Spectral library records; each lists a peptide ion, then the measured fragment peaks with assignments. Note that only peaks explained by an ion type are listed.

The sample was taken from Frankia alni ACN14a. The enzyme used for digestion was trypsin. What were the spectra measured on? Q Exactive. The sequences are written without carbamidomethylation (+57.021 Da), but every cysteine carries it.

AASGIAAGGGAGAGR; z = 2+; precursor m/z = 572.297
744.376: 999 y10
602.301: 588 y8
673.340: 505 y9
175.119: 351 y1
372.226: 248 a5
269.125: 211 b4-H2O
400.222: 179 b5
86.097: 175 imm(L/I)
287.136: 162 b4
143.083: 142 b2
329.182: 141 int(ASGI)
563.299: 134 parent-H2O++
545.279: 128 y7
382.211: 110 b5-H2O
914.477: 106 y12
216.098: 102 int(ASG)
115.087: 98 a2
258.146: 97 int(SGI)
857.463: 92 y11
471.255: 86 b6
157.109: 85 y1-H2O
112.087: 83 imm(R-NH3)
443.262: 80 a6
1001.506: 76 y13
198.088: 45 int(ASG-H2O)
Confidence: 0.99

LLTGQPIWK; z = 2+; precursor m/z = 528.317
86.097: 999 imm(L/I)
199.181: 705 a2
829.457: 378 y7
543.329: 301 y4
227.176: 204 b2
333.192: 200 y2
728.410: 103 y6
147.113: 72 y1
287.135: 66 int(TGQ)
101.071: 66 imm(Q)
183.149: 57 int(PI-CO)
211.144: 56 int(PI)
215.140: 44 int(LT)
942.542: 41 y8
397.223: 41 int(PIW)
159.092: 41 imm(W)
129.102: 39 y1-H2O
462.768: 31 y8-H2O++
130.087: 30 y1-NH3
654.364: 30 y5-NH3
519.314: 28 parent-H2O++
384.187: 27 int(TGQP)
159.077: 24 int(TG)
316.166: 23 y2-NH3
84.082: 23 imm(K-NH3)
315.182: 23 y2-H2O
Confidence: 0.99

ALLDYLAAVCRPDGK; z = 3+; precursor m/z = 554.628
157.134: 999 a2
136.076: 561 imm(Y)
185.129: 492 b2
973.490: 473 y9
902.453: 376 y8
392.182: 325 int(LDY)
831.415: 245 y7
732.347: 220 y6
279.097: 218 int(DY)
143.118: 198 int(AV-CO)
251.103: 173 int(DY-CO)
204.135: 163 y2
487.248: 153 y9++
249.160: 131 int(YL-CO)
229.118: 119 int(LD)
625.323: 114 y11++
543.791: 112 y10++
682.837: 111 y12++
129.102: 110 y1-H2O
171.113: 105 int(AV)
739.380: 101 y13++
1086.572: 101 y10
463.219: 97 int(DYLA)
416.212: 90 y4
277.155: 89 int(YL)
Confidence: 0.99

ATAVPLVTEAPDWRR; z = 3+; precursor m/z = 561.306
670.360: 999 y11++
226.119: 539 b3-H2O
155.082: 219 b2-H2O
211.144: 193 int(PL)
755.414: 177 y13++
183.149: 165 int(PL-CO)
565.291: 150 y9++
517.300: 145 y3
244.129: 126 b3
175.119: 111 y1
173.092: 110 b2
621.833: 95 y10++
145.097: 94 a2
315.203: 92 a4
719.894: 77 y12++
310.212: 68 int(VPL)
515.757: 66 y8++
400.711: 64 y6++
1013.480: 48 y8-NH3
661.851: 45 y11-NH3++
259.153: 42 y3++
712.353: 41 y5-NH3
800.419: 38 y6
343.196: 37 b4
729.381: 37 y5
611.340: 36 int(PLVTEA)
783.390: 36 y6-NH3
1112.545: 34 y9-NH3
1030.511: 32 y8
540.300: 26 int(PLVTE)
1165.604: 23 b12
411.260: 22 int(PLVT)
500.273: 21 y3-NH3
Confidence: 0.99